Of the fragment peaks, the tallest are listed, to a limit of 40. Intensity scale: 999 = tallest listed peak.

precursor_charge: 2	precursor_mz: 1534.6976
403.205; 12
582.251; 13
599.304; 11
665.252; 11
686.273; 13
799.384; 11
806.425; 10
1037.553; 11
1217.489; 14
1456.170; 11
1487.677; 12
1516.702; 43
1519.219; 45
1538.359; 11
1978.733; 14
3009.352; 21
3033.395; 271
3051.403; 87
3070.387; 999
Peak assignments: {"b13": 1516.702, "y3": 403.205, "b14-H2O^2+": 799.384}
Peptide: VLYDAELSQMQTHVSDTSVVLSM[+15.9949]DNNR (55%) or VLYDAELSQM[+15.9949]QTHVSDTSVVLSMDNNR (5%) or anything else (40%)
Observed mass: 3067.381 Da

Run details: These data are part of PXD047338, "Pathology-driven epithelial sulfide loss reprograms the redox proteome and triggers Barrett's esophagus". The sample under study is from Homo sapiens. Protein digestion was performed with trypsin. Which instrument? timsTOF Pro 2.